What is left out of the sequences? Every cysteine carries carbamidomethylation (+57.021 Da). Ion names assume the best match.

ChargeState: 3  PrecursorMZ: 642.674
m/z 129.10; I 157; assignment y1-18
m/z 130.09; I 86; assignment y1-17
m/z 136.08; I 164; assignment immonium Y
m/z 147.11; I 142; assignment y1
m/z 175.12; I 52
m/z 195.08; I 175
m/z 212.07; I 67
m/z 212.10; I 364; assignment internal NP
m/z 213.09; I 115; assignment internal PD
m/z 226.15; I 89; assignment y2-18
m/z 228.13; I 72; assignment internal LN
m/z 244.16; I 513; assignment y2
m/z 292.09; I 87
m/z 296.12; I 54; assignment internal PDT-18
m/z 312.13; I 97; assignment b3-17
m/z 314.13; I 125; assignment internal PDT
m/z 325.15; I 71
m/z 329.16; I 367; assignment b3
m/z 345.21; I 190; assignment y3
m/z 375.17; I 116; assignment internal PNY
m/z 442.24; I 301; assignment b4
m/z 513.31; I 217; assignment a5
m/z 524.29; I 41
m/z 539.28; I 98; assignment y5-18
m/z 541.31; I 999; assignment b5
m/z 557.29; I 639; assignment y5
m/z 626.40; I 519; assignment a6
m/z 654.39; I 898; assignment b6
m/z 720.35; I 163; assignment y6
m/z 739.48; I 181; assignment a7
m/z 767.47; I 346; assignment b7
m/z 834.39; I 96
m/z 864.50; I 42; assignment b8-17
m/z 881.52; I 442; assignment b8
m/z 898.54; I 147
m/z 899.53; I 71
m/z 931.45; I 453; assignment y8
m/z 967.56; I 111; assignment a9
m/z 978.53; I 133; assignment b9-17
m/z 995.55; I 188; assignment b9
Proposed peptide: RGDIVILNNPNYPDTPK
ID confidence: 0.99
Could also be: nothing close
Molecular formula: C85H136N24O27
Calculated monoisotopic mass: 1925.0007 Da
Share of listed intensity explained: 91%
Bond coverage: 12 of 16
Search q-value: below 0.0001
From protein: Signal peptidase I (HMPREF9195_00107, A0AA87NSA9)
Stretches of unproven order: R1-D3, P10-N11, P13-D14

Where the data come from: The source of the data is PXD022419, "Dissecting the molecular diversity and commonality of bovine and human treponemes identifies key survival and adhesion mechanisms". Experimental condition: material: cell pellet. Proteins were proteolysed with trypsin. Instrument of acquisition: Q Exactive.